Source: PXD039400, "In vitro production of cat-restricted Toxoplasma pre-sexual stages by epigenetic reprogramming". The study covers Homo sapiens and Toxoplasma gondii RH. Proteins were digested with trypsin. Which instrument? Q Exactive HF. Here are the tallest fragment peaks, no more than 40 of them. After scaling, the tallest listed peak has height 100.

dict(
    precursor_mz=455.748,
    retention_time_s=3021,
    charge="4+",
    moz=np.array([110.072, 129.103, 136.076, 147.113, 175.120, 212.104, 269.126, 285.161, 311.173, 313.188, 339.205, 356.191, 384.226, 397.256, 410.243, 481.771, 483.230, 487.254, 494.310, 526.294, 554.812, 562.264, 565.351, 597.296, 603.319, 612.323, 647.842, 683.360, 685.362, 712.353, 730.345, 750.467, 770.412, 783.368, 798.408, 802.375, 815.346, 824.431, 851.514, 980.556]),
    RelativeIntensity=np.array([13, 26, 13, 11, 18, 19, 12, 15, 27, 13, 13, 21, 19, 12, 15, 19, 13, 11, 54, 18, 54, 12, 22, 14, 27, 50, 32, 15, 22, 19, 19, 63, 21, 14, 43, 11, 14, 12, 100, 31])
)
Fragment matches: 147.113 y1 +K, 397.256 y3 +HL, 494.310 y4 +P, 565.351 y5 +A, 750.467 y7 +GK, 851.514 y8 +T, 980.556 y9 +E, 554.812 y11++ +GA, 612.323 y12++ +N(deam), 647.842 y13++ +A, 683.360 y14++ +A, 313.188 b4, 384.226 b5 +A, 526.294 b7 +AA, 129.103 y1-H2O, 481.771 y9-H2O++, 603.319 y12-H2O++, 110.072 immonium H
Best match: AAVAAAAAN(deam)GAETGKAPHLK
Match probability: 0.99
PTMs: deamidation on N9
Molecular formula: C78H130N24O26
Explained intensity: 61%
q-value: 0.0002
From protein: Immune mapped protein 2 N-terminal domain-containing protein (BN1205_023360, A0A0F7V463)
Neutral mass: 1818.963 Da
Order not fixed by the main ion series: A1-A4, G10-A11, G14-K15, H18-L19